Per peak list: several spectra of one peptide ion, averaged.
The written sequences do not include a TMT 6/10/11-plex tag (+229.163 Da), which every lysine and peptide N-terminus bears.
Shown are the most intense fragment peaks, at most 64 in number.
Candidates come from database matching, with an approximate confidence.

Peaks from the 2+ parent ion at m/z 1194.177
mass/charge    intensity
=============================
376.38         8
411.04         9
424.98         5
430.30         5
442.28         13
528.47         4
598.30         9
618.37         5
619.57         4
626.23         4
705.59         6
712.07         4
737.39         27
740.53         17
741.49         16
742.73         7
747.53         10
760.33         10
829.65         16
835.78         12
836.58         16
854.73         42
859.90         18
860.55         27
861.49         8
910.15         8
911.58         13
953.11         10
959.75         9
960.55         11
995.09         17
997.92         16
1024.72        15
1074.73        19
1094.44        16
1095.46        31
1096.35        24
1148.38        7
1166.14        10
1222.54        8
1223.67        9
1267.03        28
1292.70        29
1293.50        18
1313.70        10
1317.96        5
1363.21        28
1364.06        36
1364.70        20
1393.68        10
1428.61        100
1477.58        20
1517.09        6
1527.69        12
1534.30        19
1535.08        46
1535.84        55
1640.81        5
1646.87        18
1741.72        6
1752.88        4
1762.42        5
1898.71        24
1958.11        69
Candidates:
- EAPVN(+0.98)IGLAAFDVLEEIK, probability 0.99
Mods: deamidation on N5
Molecular formula: C104[13C]8H181N21[15N]2O33
Matched intensity: 50%
Cleavages seen: 13 of 17
Order not fixed by the main ion series: E1-A2, P3-V4, A10-F11, E16-I17
Matched peaks:
* 1428.61 = b12
* 1958.11 = y16
* 854.73 = b6
* 1364.06 = y10
* 1095.46 = b9
* 1292.70 = y9
* 860.55 = y5
* 1096.35 = b9 iso1
* 1074.73 = y7
* 1293.50 = y9 iso1
* 1646.87 = y13
* 836.58 = b6-H2O
* 1024.72 = b8
* 911.58 = b7
* 1527.69 = b13
* 1313.70 = b11
* 747.53 = y4
* 598.30 = a4
* 959.75 = y6
* 861.49 = y5 iso1
* 376.38 = y1
* 430.30 = b2
* 618.37 = y3
* 1640.81 = b14
* 626.23 = b4
* 1752.88 = b15-NH3

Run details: Sample: Zea mays. The peptide ions were fragmented by CID. Fragment m/z values are accurate only to about 0.5.